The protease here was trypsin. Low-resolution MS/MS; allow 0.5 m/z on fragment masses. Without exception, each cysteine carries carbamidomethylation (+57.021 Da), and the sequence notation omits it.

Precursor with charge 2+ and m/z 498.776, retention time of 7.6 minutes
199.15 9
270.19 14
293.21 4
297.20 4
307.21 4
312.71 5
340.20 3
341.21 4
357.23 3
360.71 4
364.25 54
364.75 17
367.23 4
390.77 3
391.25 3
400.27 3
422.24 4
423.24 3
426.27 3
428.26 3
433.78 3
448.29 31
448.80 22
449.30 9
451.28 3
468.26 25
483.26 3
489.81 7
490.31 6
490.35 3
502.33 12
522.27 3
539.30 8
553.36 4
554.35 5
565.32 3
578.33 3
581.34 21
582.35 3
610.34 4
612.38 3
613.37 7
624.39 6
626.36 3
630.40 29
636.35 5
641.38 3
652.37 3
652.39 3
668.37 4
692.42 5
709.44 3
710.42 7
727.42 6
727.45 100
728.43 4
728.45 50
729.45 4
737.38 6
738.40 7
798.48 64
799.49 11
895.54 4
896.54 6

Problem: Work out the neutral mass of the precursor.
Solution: 995.537 Da, found by subtracting 1.00728 from the m/z and multiplying the difference by 2.

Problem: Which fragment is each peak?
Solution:
  502.33 y4
  630.40 y5 +Q
  727.45 y6 +P
  364.25 y6(2+)
  798.48 y7 +A
  895.54 y8 +P
  448.29 y8(2+)
  199.15 b2 +TP
  270.19 b3 +A
  367.23 b4 +P
  737.38 b7 +QNQ
  612.38 y5-H2O
  613.37 y5-NH3
  710.42 y6-NH3
  581.34 a6
  728.43 y6 iso1
  799.49 y7 iso1

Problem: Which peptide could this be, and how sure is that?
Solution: TPAPQNQIK (99%)